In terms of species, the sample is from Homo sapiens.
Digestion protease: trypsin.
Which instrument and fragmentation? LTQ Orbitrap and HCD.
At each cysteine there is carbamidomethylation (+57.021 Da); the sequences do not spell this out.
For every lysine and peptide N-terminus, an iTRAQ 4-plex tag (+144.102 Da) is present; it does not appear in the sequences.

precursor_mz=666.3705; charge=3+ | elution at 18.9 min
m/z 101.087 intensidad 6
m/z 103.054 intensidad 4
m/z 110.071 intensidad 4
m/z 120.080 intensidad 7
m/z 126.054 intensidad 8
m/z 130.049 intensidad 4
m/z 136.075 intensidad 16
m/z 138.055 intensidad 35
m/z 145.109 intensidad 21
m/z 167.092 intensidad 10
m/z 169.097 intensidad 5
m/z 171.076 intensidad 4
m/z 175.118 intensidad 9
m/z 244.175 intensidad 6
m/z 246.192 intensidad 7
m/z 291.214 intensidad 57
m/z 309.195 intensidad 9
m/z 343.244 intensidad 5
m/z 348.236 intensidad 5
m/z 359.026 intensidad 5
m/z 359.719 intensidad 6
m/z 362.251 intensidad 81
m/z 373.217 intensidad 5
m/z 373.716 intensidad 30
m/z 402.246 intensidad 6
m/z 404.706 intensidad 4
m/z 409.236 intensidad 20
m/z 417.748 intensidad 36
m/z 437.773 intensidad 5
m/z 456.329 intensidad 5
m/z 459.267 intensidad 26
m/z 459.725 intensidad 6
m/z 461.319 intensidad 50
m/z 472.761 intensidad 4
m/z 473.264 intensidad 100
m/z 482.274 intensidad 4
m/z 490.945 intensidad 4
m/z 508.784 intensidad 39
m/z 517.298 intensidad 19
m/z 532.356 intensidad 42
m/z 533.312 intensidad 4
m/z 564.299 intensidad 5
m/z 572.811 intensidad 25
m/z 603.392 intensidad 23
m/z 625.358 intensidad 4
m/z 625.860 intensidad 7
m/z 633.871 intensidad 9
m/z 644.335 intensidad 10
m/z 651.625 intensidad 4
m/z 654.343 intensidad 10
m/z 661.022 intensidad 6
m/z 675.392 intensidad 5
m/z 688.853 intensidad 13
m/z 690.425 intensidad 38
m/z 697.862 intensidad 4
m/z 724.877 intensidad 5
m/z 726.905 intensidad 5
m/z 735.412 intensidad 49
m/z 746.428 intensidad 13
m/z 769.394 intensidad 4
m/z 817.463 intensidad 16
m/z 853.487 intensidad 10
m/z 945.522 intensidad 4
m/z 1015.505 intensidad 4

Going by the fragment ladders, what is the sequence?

The precursor has m/z 666.3705 and charge 3+, which gives a neutral mass of 1996.090 Da.

With water plus a proton (19.018) as the starting point, the y ladder from the C-terminus reads:
y1 291.214: +272.196 = K(+144.10)
y2 362.251: +71.037 = A
y3 461.319: +99.068 = V
y4 532.356: +71.037 = A
y5 603.392: +71.036 = A
y6 690.425: +87.033 = S
y7 853.487: +163.062 = Y
MH+ - last y ion: 1143.61 = a stretch that the mass alone does not identify

b series, reading in from the N-terminus, initial value a proton (1.007):
b ion 746.428: +745.421 = a stretch that the mass alone does not identify
b ion 817.463: +71.035 = A
b ion 945.522: +128.059 = Q

b 945.522 plus y 853.487 differs from the neutral mass plus two protons by 199.10 = perhaps A + Q (order unknown)

So far the sequence reads (745.421 Da)AQ(199.10 Da)YSAAVAK, with masses in place of the unread parts.

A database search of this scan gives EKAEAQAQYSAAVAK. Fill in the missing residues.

- (itraq4)-EK(itraq4)AE: calculated 745.421, observed 745.421
- AQ: calculated 199.096, observed 199.10
Whole peptide: calculated 1996.095 Da, measured 1996.090.

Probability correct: 0.99
Peak assignments: 136.08 = Y immonium | 145.11 = cleaved tag | 291.21 = y1 | 309.20 = b3(2+) | 362.25 = y2 | 373.72 = b4(2+) | 409.24 = b5(2+) | 461.32 = y3 | 473.26 = b6(2+) | 482.27 = y8-18(2+) | 508.78 = b7(2+) | 532.36 = y4 | 564.30 = b8-17(2+) | 572.81 = b8(2+) | 603.39 = y5 | 654.34 = b9(2+) | 688.85 = b10-18(2+) | 690.43 = y6 | 697.86 = b10(2+) | 746.43 = b4 | 817.46 = b5 | 853.49 = y7 | 945.52 = b6